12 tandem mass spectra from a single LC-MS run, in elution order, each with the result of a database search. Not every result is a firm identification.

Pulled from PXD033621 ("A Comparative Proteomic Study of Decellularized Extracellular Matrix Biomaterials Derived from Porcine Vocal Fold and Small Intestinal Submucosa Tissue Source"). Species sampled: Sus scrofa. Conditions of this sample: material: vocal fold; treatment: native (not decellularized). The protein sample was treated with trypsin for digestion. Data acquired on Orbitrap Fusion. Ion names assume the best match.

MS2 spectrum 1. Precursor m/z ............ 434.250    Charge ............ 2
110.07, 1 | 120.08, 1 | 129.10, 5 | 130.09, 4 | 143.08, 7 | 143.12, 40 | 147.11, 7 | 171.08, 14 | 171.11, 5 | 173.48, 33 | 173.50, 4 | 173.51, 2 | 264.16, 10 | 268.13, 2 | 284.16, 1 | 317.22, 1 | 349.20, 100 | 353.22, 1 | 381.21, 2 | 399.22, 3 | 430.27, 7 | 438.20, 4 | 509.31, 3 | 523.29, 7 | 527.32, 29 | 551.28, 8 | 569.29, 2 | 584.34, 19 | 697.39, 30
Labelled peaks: y1 +K = 147.11 | y3 +GL = 317.22 | y4 +P(ox) = 430.27 | y5 +P = 527.32 | y5^2 = 264.16 | y6 +G = 584.34 | y7 +P(ox) = 697.39 | y7^2 = 349.20 | b2 +GL = 171.11 | b6 = 551.28 | y1-H2O = 129.10 | y1-NH3 = 130.09 | a2 = 143.12 | a6 = 523.29 | int(P(ox)G-CO) = 143.08 | int(P(ox)G) = 171.08 | int(P(ox)GP) = 268.13 | int(LP(ox)GP) = 381.21 | int(P(ox)GPP(ox)G) = 438.20
Peptide call: GLP(ox)GPP(ox)GLK (75%)
Precursor neutral mass: 866.485 Da

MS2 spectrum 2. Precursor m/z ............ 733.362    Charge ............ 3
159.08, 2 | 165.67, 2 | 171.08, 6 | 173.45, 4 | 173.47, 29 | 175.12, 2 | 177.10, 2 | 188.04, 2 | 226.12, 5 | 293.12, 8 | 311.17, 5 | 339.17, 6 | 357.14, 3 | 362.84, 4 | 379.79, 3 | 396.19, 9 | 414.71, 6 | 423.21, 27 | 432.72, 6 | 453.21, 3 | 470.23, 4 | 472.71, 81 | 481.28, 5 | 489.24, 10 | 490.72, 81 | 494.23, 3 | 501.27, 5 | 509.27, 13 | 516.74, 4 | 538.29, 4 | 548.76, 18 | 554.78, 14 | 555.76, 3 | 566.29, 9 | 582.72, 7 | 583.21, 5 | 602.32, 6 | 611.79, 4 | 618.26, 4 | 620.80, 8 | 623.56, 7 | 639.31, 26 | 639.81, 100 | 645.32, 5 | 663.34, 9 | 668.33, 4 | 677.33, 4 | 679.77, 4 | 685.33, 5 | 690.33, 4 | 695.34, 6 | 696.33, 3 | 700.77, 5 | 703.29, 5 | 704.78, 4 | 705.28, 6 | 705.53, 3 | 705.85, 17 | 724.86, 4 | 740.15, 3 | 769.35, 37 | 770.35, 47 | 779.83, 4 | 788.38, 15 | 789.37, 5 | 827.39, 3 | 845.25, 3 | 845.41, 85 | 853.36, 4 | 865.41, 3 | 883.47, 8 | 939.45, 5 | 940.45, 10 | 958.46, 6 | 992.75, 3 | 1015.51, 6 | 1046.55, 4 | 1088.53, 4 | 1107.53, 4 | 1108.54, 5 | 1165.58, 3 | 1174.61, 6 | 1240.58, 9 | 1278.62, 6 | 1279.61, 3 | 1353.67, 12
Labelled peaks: -
Peptide call: unknown
Precursor neutral mass: 2197.064 Da

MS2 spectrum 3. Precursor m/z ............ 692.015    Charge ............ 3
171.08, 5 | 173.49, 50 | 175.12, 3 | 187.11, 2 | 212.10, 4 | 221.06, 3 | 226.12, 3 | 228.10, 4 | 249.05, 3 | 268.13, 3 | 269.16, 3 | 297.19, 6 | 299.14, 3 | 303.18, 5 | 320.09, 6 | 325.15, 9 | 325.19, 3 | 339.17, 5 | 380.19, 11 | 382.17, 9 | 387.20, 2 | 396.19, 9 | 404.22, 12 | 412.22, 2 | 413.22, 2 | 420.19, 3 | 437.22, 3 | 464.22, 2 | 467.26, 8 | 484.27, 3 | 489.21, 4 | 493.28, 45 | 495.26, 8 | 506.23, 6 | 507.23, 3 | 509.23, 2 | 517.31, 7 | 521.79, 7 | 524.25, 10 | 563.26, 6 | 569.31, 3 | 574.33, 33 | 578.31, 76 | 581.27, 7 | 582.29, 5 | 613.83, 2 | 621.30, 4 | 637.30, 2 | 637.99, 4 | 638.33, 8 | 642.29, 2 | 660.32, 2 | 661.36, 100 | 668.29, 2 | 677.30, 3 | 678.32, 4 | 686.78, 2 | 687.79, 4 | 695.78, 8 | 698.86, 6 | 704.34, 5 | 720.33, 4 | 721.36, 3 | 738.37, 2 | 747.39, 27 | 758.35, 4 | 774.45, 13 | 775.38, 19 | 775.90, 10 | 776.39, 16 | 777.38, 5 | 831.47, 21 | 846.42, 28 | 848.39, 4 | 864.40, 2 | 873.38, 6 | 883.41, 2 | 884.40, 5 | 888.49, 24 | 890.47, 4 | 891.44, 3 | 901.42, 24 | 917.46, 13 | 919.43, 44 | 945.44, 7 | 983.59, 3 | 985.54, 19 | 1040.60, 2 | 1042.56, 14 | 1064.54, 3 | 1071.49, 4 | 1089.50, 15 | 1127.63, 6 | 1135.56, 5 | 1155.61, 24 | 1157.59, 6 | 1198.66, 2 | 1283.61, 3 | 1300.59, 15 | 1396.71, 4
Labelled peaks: y1 +R = 175.12 | y3 +GA = 303.18 | y4 +T = 404.22 | y5 +I = 517.31 | y6 +G = 574.33 | y7 +S = 661.36 | y8 +I = 774.45 | y9 +G = 831.47 | y10 +G = 888.49 | y11 +P = 985.54 | y11^2 = 493.28 | y12 +G = 1042.56 | y12^2 = 521.79 | y13 +P(ox) = 1155.61 | y13^2 = 578.31 | y14^2 +A = 613.83 | y16 +P(ox)G = 1396.71 | y16^2 = 698.86 | y17^2 +P = 747.39 | y18^2 +G = 775.90 | b4 = 299.14 | b5 +P = 396.19 | b6 +Q = 524.25 | b7 +G = 581.27 | b8 +P = 678.32 | b10 +P(ox)G = 848.39 | b11 +A = 919.43 | b13 +P(ox)G = 1089.50 | b16 +PGG = 1300.59 | y4-NH3 = 387.20 | y11-H2O^2 = 484.27 | y13-H2O^2 = 569.31 | b6-H2O = 506.23 | b7-H2O = 563.26 | b8-H2O = 660.32 | b11-H2O = 901.42 | b13-H2O = 1071.49 | a11 = 891.44 | int(P(ox)G) = 171.08 | int(GPG) = 212.10 | int(PQ) = 226.12 | int(GPP(ox)) = 268.13 | int(GPP(ox)G) = 325.15 | int(PGGI) = 325.19 | int(SPGP) = 339.17 | int(PGPQ) = 380.19 | int(P(ox)GPGG) = 382.17 | int(PGGIS) = 412.22 | int(PGPQG) = 437.22 | int(P(ox)GPGGI) = 495.26 | int(PP(ox)GAP(ox)G) = 509.23
Peptide call: GSPGPQGPP(ox)GAP(ox)GPGGISGITGAR (70%)
Precursor neutral mass: 2073.023 Da

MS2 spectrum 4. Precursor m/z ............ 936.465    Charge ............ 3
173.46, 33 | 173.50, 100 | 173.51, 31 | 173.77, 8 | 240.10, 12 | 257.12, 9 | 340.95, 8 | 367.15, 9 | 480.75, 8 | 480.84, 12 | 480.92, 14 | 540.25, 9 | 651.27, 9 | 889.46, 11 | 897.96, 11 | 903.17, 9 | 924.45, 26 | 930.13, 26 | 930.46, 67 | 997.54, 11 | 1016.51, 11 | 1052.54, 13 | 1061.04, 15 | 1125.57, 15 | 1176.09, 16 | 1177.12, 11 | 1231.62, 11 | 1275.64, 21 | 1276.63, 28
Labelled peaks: y9 = 1016.51 | y19^2 = 1061.04 | y20^2 +E = 1125.57 | y21^2 +T = 1176.09 | y23^2 +AQ = 1275.64 | b2 +QQ = 257.12 | y19-NH3^2 = 1052.54 | y22-NH3^2 = 1231.62 | b2-NH3 = 240.10 | b5-NH3 = 540.25 | prec-H2O^3 = 930.13 | prec-NH3^3 = 930.46
Peptide call: QQAQTEQAQLAHSLQQQEQASQGLR as its M+1 isotope (60%)
Precursor neutral mass: 2806.373 Da (M+1 peak)

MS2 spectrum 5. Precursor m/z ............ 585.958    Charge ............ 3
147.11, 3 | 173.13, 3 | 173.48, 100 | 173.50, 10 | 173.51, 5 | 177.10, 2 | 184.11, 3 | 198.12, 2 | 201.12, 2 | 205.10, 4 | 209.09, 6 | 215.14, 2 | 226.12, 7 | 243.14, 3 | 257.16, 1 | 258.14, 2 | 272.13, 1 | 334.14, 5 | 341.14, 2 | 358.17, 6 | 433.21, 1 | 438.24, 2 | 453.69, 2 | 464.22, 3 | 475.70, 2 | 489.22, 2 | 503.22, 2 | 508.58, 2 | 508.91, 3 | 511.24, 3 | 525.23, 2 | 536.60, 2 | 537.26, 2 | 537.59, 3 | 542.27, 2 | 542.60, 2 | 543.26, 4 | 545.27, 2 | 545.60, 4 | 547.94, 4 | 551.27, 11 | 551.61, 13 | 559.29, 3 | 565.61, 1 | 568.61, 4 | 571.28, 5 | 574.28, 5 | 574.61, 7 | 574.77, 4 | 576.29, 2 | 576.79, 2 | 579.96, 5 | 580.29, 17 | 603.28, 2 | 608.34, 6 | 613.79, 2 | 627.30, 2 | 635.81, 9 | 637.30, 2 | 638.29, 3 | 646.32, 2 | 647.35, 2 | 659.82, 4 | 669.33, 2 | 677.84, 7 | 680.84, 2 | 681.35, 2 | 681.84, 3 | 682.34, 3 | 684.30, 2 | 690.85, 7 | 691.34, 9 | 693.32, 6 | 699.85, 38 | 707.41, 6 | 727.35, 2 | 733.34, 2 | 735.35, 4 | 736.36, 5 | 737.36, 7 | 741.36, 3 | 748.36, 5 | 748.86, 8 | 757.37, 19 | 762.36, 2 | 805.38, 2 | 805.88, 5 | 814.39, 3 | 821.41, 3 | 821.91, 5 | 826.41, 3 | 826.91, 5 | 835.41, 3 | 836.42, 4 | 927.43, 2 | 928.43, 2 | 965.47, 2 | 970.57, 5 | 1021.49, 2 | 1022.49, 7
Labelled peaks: y1 +K = 147.11 | y3 +YQ = 438.24 | y5 +GL = 608.34 | y6 +V = 707.41 | y12^2 = 699.85 | y13^2 +D = 757.37 | y14^2 +K = 821.41 | y14^3 = 547.94 | b2 +NK = 243.14 | b3 +D = 358.17 | b6 +PLN = 682.34 | b8^2 +E(ca)T = 475.70 | b9^2 +V = 525.23 | b10^2 +V = 574.77 | b11^2 +G = 603.28 | b12^2 +L = 659.82 | b13^2 +Y = 741.36 | b14^2 +Q = 805.38 | y2-H2O = 257.16 | y2-NH3 = 258.14 | y12-H2O^2 = 690.85 | y12-NH3^2 = 691.34 | y13-H2O^2 = 748.36 | y13-NH3^2 = 748.86 | b2-NH3 = 226.12 | b3-NH3 = 341.14 | b5-NH3 = 551.27 | prec-H2O^3 = 579.96 | prec-NH3^3 = 580.29 | y14^2 isotope = 821.91
Peptide call: NKDPLNETVVGLYQK + a calcium ion in place of two protons (+37.947 Da) (site open) (90%)
Precursor neutral mass: 1754.852 Da

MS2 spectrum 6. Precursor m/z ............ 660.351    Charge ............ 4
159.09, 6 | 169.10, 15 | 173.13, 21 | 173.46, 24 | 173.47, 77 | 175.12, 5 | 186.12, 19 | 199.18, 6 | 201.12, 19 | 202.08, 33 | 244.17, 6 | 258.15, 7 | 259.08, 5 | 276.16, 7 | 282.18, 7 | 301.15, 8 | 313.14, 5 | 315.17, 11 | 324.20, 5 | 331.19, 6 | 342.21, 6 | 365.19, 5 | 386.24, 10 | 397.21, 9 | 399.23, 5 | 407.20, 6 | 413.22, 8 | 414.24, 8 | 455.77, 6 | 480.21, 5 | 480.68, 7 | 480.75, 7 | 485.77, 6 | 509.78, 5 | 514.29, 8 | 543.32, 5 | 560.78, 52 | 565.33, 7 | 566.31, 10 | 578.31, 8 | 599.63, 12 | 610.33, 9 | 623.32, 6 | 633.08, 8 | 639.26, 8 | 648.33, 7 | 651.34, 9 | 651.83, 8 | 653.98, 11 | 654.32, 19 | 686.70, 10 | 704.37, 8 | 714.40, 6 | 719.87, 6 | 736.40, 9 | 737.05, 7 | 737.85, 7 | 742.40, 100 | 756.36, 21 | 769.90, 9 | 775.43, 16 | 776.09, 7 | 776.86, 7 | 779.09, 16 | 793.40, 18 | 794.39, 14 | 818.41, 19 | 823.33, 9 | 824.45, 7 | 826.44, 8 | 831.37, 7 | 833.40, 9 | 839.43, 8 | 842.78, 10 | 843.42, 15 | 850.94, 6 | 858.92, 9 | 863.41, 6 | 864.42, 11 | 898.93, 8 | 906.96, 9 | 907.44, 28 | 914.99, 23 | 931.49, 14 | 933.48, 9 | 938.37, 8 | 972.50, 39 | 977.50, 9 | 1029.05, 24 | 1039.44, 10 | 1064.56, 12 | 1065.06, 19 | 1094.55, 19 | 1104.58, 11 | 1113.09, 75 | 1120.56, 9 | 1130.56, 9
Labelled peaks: y2 +EK = 276.16 | y6 = 704.37 | y7 +N = 818.41 | y8 +L = 931.49 | y9 +Y = 1094.55 | y15^2 = 914.99 | y15^3 = 610.33 | y16^2 +N(deam) = 972.50 | y17^2 +I = 1029.05 | y18^2 +A = 1064.56 | y19^2 +P = 1113.09 | y19^3 = 742.40 | y20^3 +V = 775.43 | b2 +IS = 201.12 | b3 +N = 315.17 | b4 +V = 414.24 | y2-H2O = 258.15 | y19-NH3^2 = 1104.58 | b4-NH3 = 397.21 | a2 = 173.13 | a4 = 386.24 | int(PAI) = 282.18 | int(SNV) = 301.15 | y18^2 isotope = 1065.06
Peptide call: ISNVPAIN(deam)NKLEHLYLNNNSIEK (85%); alternatively ISNVPAINN(deam)KLEHLYLNNNSIEK (10%)
Same sequence; the site is what is uncertain.
PTMs: deamidation on N8 | From protein: Proline and arginine rich end leucine rich repeat protein (PRELP, A0A8D0N186) | Protein positions: 345-367 | Precursor neutral mass: 2637.375 Da | Residues the ladder does not order: I1-S2, N9-L14, N18-I21, E22-K23

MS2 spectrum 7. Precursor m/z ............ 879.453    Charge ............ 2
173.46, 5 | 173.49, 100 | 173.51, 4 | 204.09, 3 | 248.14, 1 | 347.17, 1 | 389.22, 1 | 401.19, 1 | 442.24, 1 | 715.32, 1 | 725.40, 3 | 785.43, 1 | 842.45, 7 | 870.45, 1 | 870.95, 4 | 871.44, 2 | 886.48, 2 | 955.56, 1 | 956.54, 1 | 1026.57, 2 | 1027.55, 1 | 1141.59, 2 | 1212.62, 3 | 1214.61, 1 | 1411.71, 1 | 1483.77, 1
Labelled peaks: y3 +QNK = 389.22 | y6 +PWI = 785.43 | y7 +G = 842.45 | y9 +AI = 1026.57 | y10 +N(deam) = 1141.59 | y11 +A = 1212.62 | y13 +AQ = 1411.71 | b3 +QFA = 347.17 | b4-NH3 = 401.19 | b7-NH3 = 715.32 | a2 = 248.14 | prec-H2O^2 = 870.45 | prec-NH3^2 = 870.95
Peptide call: QFAAQAN(deam)AIGPWIQNK (90%)
PTMs: deamidation on N7 | From protein: Actinin alpha 2 (ACTN2, A0A8D1QD64) | Protein positions: 641-656 | Precursor neutral mass: 1756.891 Da | Residues the ladder does not order: Q1-A3, A4-Q5, A8-I9, P11-I13, Q14-K16

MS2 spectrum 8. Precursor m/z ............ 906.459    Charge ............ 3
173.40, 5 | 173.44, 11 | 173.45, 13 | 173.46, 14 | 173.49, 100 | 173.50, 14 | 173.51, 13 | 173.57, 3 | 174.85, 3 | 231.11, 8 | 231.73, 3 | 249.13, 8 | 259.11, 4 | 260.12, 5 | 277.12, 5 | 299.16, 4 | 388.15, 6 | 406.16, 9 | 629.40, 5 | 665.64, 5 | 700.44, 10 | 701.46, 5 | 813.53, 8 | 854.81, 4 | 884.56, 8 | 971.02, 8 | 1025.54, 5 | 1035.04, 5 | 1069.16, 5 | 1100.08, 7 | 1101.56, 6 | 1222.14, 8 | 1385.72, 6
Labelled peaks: y5 = 629.40 | y6 +A = 700.44 | y7 +L = 813.53 | y8 +A = 884.56 | y12 = 1385.72 | y19^2 = 1100.08 | b2 +EF = 277.12 | b3 +E = 406.16 | b2-H2O = 259.11 | b3-H2O = 388.15 | a2 = 249.13
Peptide call: EFEIN(deam)QQNSKIEDEQALALQLQK (35%); alternatively EFEINQQN(deam)SKIEDEQALALQLQK (35%); alternatively EFEINQ(deam)QNSKIEDEQALALQLQK (10%); alternatively EFEINQQ(deam)NSKIEDEQALALQLQK (10%)
Precursor neutral mass: 2716.355 Da

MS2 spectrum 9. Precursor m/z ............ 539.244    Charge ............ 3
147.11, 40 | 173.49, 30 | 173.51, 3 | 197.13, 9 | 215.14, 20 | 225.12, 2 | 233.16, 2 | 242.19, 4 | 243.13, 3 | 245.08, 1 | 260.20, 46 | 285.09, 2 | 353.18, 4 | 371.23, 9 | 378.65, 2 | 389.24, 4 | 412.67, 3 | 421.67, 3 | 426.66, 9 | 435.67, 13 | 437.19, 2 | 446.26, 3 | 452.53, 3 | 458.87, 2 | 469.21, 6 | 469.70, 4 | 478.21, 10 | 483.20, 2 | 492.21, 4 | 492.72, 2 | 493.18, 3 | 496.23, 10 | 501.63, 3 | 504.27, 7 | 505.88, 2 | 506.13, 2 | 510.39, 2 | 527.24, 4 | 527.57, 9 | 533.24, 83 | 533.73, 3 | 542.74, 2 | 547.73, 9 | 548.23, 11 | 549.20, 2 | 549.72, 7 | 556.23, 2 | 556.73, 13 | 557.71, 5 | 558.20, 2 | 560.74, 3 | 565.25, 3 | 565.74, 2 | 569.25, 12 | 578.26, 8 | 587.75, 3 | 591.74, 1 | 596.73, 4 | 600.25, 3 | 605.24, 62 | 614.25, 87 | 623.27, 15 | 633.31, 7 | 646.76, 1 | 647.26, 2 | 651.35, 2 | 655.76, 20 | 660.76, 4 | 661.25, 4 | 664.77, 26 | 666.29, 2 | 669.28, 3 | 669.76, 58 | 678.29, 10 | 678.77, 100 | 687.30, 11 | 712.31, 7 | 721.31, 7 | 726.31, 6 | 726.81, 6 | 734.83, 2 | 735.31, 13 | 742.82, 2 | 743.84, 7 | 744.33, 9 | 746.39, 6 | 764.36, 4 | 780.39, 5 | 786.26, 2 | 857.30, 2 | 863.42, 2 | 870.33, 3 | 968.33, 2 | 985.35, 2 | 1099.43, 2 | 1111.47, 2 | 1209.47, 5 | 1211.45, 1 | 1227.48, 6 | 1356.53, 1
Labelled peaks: y1 +K = 147.11 | y2 +I = 260.20 | y3 +E = 389.24 | y4 +D = 504.27 | y5 +E = 633.31 | y6 +I = 746.39 | y9^2 +FE(ca)N = 587.75 | y10^2 +A = 623.27 | y11^2 +Q = 687.30 | y12^2 +L = 743.84 | y12^3 = 496.23 | b2 +EL = 243.13 | b7 = 870.33 | b10 +IED = 1227.48 | b11 +E = 1356.53 | y2-H2O = 242.19 | y3-H2O = 371.23 | y11-H2O^2 = 678.29 | y12-H2O^2 = 734.83 | b2-H2O = 225.12 | b3-H2O = 353.18 | b10-H2O = 1209.47 | a2 = 215.14 | prec-H2O^3 = 533.24
Peptide call: ELQAFENIEDEIK with a calcium ion in place of two protons (+37.947 Da) (unlocalised) (90%)
Precursor neutral mass: 1614.710 Da

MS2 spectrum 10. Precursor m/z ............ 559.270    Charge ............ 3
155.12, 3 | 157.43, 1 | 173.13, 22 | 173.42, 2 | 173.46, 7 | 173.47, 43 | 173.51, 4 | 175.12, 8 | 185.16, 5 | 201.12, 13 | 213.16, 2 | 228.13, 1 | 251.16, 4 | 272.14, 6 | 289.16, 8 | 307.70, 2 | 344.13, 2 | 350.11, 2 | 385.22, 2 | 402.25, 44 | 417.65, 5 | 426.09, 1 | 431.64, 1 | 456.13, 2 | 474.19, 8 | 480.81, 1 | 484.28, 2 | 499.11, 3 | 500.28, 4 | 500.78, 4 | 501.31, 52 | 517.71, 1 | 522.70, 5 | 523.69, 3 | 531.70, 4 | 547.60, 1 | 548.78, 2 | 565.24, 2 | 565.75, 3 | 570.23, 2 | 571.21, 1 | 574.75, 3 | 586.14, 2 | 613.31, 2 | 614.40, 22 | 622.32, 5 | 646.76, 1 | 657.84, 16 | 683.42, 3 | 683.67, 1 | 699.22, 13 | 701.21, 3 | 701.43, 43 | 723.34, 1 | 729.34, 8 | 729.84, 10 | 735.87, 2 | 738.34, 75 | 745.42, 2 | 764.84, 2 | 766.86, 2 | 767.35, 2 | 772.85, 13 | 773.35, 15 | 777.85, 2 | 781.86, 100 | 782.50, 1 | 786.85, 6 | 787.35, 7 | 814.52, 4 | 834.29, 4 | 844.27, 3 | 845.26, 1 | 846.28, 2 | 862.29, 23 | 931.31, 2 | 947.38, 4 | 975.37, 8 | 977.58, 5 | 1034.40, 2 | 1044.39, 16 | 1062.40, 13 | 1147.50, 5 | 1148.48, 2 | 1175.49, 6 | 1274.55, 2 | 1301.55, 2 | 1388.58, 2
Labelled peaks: y1 +R = 175.12 | y2 +N = 289.16 | y3 +L = 402.25 | y4 +V = 501.31 | y4^2 = 251.16 | y5 +L = 614.40 | y5^2 = 307.70 | y6 +S = 701.43 | y7 +L = 814.52 | y8 +Y = 977.58 | y10^2 +E(na)D = 622.32 | y11^2 +A = 657.84 | y12^2 +C(cm) = 738.34 | y13^2 +S = 781.86 | b2 +LS = 201.12 | b6 = 699.22 | b7 +Y = 862.29 | b8 +L = 975.37 | b9 +S = 1062.40 | b10 +L = 1175.49 | b11 +V = 1274.55 | y2-NH3 = 272.14 | y3-NH3 = 385.22 | y4-NH3 = 484.28 | y6-H2O = 683.42 | y10-H2O^2 = 613.31 | y12-H2O^2 = 729.34 | y12-NH3^2 = 729.84 | y13-H2O^2 = 772.85 | y13-NH3^2 = 773.35 | b3-H2O = 344.13 | b7-H2O = 844.27 | b9-H2O = 1044.39 | a2 = 173.13 | a7 = 834.29 | a8 = 947.38 | a10 = 1147.50 | int(LV-CO) = 185.16 | int(LV) = 213.16 | int(LN) = 228.13 | int(C(cm)AE(na)D) = 499.11
Peptide call: LSC(cm)AEDYLSLVLNR plus a sodium ion in place of a proton (+21.982 Da), site not determined (90%)
Precursor neutral mass: 1674.788 Da

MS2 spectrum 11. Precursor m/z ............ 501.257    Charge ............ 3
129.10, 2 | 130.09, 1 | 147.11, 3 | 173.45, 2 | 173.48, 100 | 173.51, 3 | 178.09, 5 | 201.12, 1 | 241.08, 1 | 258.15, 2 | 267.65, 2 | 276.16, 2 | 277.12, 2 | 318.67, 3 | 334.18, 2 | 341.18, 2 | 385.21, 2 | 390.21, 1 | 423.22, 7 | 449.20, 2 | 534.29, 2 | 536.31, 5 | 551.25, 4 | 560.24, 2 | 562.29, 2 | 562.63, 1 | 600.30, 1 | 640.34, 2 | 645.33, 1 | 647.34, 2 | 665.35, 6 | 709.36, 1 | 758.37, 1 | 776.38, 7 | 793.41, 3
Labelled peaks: y1 +K = 147.11 | y2 +E = 276.16 | y3 +F = 423.22 | y4 +I = 536.31 | y5 +E = 665.35 | y6 +Q = 793.41 | b2 +FK(cm) = 334.18 | b3 +D = 449.20 | b4 +I = 562.29 | b5 +F = 709.36 | y1-H2O = 129.10 | y1-NH3 = 130.09 | y2-H2O = 258.15 | y5-H2O = 647.34 | y6-NH3 = 776.38 | a4 = 534.29 | int(EIF) = 390.21
Peptide call: FK(cm)DIFQEIFEK (75%)
Precursor neutral mass: 1500.749 Da

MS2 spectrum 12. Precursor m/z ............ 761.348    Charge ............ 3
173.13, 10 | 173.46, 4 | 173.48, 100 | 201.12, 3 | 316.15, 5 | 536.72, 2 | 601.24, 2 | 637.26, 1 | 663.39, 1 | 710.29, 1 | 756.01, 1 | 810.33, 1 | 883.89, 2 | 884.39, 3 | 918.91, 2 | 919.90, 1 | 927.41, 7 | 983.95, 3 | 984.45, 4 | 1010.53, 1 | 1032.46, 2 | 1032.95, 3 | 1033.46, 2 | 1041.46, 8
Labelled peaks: y5 = 663.39 | y8 +FAE = 1010.53 | y15^2 = 883.89 | y16^2 +S = 927.41 | y17^2 +L = 983.95 | y18^2 +D = 1041.46 | b2 +SL = 201.12 | b3 +D = 316.15 | y18-H2O^2 = 1032.46 | y18-NH3^2 = 1032.95 | a2 = 173.13 | y15^2 isotope = 884.39 | y17^2 isotope = 984.45
Peptide call: SLDLSGQAFDEAFAEFQQLK, carrying a calcium ion in place of two protons (+37.947 Da) at an undetermined site (40%)
Precursor neutral mass: 2281.022 Da